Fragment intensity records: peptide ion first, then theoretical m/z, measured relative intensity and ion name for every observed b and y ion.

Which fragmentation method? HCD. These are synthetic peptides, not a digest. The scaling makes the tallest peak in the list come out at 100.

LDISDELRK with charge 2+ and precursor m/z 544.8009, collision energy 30
147.113 3 y1
229.118 37 b2
303.214 3 y2
330.687 1 y5 2+
342.202 5 b3
374.203 11 y6 2+
416.298 9 y3
429.234 2 b4
430.745 52 y7 2+
488.259 28 y8 2+
544.261 2 b5
660.367 26 y5
747.400 100 y6
860.484 41 y7
942.489 2 b8
975.511 30 y8

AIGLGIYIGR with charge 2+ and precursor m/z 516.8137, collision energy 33
175.119 20 y1
185.128 67 b2
232.140 8 y2
242.150 12 b3
345.224 8 y3
355.234 22 b4
508.288 20 y4
678.393 45 y6
848.499 100 y8

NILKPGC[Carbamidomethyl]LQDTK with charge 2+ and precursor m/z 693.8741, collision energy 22
147.113 3 y1
228.134 34 b2
248.160 31 y2
341.218 32 b3
363.187 3 y3
469.313 6 b4
491.246 2 y4
523.769 10 y9 2+
580.311 23 y10 2+
620.821 1 b11 2+
636.853 3 y11 2+
821.382 3 y7
918.435 100 y8
1046.530 17 y9
1139.588 24 b10
1159.614 16 y10
1240.635 3 b11

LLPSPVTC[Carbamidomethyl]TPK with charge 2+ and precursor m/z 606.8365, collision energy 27
227.175 9 b2
244.166 1 y2
401.710 38 y7 2+
445.226 5 y8 2+
493.752 100 y9 2+
550.294 3 y10 2+
606.292 5 y5
705.360 2 y6
802.413 31 y7
889.445 6 y8
986.498 26 y9

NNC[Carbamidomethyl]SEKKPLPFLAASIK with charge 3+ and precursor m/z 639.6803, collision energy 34
147.113 33 y1
229.093 26 b2
260.197 10 y2
347.229 14 y3
389.124 17 b3
418.266 15 y4
423.758 51 y8 2+
476.156 2 b4
479.724 4 b8 2+
489.303 29 y5
536.266 4 b9 2+
592.874 4 y11 2+
602.387 40 y6
605.198 3 b5
714.869 3 b12 2+
733.293 3 b6
749.456 32 y7
764.958 8 y14 2+
785.906 2 b14 2+
844.974 10 y15 2+
846.508 100 y8
861.388 10 b7
901.995 3 y16 2+
959.592 5 y9
1056.645 30 y10
1071.525 8 b9
1184.740 4 y11

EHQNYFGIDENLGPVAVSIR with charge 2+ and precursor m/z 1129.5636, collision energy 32
175.119 27 y1
267.109 100 b2
288.203 5 y2
375.235 51 y3
395.167 66 b3
474.303 25 y4
509.210 29 b4
545.341 39 y5
672.274 48 b5
674.284 2 b11 2+
741.462 35 y7
798.483 75 y8
819.342 29 b6
876.363 13 b7
911.567 22 y9
989.448 18 b8
996.513 3 y18 2+
1025.610 26 y10
1065.042 10 y19 2+
1104.474 7 b9
1154.653 47 y11
1233.517 2 b10
1269.680 60 y12
1347.560 5 b11
1382.764 14 y13
1439.785 64 y14
1460.644 5 b12
1517.666 3 b13
1586.854 33 y15
1749.917 6 y16
1863.960 6 y17

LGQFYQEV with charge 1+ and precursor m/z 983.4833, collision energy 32
118.086 12 y1
171.113 10 b2
247.129 3 y2
299.171 100 b3
375.187 11 y3
446.240 31 b4
538.251 8 y4
609.303 18 b5
685.319 3 y5
737.362 7 b6
866.404 4 b7

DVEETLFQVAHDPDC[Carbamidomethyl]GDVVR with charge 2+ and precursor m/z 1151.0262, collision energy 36
175.119 13 y1
215.103 13 b2
274.187 3 y2
344.145 11 b3
373.256 18 y3
473.188 7 b4
545.304 3 y5
574.235 9 b5
585.254 2 y10 2+
670.307 4 y12 2+
687.320 6 b6
705.335 38 y6
820.362 2 y7
834.388 4 b7
917.415 100 y8
1032.442 9 y9
1169.500 11 y10
1240.537 15 y11
1339.606 8 y12
1384.638 2 b12
1467.665 4 y13
1614.733 3 y14
1727.817 2 y15

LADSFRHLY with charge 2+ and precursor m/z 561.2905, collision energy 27
182.081 30 y1
185.128 37 b2
295.165 26 y2
300.155 15 b3
387.187 4 b4
411.716 23 y6 2+
414.212 64 b7 2+
432.224 9 y3
469.230 42 y7 2+
470.754 95 b8 2+
504.749 64 y8 2+
588.325 12 y4
690.357 16 b6
735.394 18 y5
822.426 37 y6
827.416 86 b7
937.453 100 y7
940.500 13 b8
1008.490 40 y8

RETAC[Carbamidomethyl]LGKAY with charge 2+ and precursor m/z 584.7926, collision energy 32
182.081 14 y1
253.118 11 y2
286.151 2 b2
309.637 4 b5 2+
366.179 1 b6 2+
381.213 8 y3
387.199 2 b3
394.690 1 b7 2+
438.235 5 y4
458.236 10 b4
458.737 4 b8 2+
494.256 100 b9 2+
551.319 1 y5
618.266 33 b5
731.350 45 b6
788.372 97 b7
916.467 23 b8
987.504 1 b9

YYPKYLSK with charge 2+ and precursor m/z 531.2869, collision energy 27
147.113 2 y1
234.145 2 y2
327.134 16 b2
368.224 33 y6 2+
449.755 8 y7 2+
510.292 4 y4
638.387 3 y5
735.440 100 y6
828.429 1 b6
898.503 4 y7